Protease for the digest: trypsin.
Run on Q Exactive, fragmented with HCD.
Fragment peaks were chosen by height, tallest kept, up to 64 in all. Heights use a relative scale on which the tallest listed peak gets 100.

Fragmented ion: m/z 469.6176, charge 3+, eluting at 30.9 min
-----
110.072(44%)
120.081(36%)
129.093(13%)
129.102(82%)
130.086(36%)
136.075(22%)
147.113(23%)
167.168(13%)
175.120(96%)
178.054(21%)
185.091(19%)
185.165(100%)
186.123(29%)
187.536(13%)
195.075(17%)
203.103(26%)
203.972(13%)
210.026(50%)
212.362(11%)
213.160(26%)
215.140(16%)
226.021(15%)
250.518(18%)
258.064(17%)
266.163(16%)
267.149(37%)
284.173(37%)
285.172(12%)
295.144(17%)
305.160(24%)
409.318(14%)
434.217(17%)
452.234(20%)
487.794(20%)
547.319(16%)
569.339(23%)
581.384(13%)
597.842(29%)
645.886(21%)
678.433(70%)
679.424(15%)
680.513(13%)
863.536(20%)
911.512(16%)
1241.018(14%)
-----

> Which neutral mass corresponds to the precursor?
Computed: 1405.831 Da. Method: (m/z − 1.00728) × 3.

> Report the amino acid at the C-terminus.
K (lysine).

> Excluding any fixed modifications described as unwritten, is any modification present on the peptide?
Modifications to report: none.

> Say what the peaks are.
110.072 Imm-H; 129.102 y1-H2O; 130.086 y1-NH3; 147.113 y1; 185.091 TT-H2O internal; 185.165 a2; 186.123 GK internal; 203.103 TT internal; 213.160 b2; 215.140 LT internal; 266.163 y2-H2O; 267.149 y2-NH3; 284.173 y2; 487.794 y9-H2O++; 547.319 y10++; 581.384 y5; 597.842 y11++; 645.886 y12-NH3++; 678.433 y6; 863.536 y8

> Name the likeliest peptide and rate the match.
VLTTEGKPALIHK, 99%